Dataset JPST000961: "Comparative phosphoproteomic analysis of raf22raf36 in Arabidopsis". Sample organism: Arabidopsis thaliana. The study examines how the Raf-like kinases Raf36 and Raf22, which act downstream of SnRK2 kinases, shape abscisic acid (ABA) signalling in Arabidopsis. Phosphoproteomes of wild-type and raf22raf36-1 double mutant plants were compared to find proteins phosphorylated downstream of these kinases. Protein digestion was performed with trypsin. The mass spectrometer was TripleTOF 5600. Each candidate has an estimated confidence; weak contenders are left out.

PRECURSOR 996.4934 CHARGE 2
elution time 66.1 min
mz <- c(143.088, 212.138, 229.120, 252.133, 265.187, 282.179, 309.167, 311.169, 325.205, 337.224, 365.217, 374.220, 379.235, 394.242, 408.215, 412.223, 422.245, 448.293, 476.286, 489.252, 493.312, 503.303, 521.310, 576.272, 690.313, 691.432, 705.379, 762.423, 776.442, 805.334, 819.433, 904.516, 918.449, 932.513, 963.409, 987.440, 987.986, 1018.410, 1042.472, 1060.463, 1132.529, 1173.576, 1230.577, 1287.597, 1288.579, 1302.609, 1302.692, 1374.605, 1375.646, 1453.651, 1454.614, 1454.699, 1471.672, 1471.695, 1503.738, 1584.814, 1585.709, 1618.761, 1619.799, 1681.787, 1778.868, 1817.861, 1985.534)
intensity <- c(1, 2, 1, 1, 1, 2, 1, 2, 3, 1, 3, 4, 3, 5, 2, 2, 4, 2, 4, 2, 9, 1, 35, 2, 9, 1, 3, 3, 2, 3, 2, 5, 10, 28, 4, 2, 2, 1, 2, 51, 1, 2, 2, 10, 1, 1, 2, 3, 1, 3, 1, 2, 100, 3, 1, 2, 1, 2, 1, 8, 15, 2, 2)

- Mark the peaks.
  374.220	y3 +QAR
576.272	y5 +SD
690.313	y6 +N
805.334	y7 +D
963.409	y9 +GT
1060.463	y10 +P
1230.577	y12 +GL
1287.597	y13 +G
1374.605	y14 +S
1471.672	y15 +P
1681.787	y17 +PL
1778.868	y18 +P
918.449	y19++ +G
311.169	b4
521.310	b6 +PL
705.379	b8 +PS
762.423	b9 +G
819.433	b10 +G
932.513	b11 +L
1302.692	b15
1503.738	b17 +NS
1618.761	b18 +D
1817.861	b20 +QA
1042.472	y10-H2O
1453.651	y15-H2O
503.303	b6-H2O
493.312	a6
904.516	a11
987.986	precursor-NH3++
252.133	int(GPP)
365.217	int(GPPL)

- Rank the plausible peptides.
  VGGPPLPSGGLPGTDNSDQAR - very high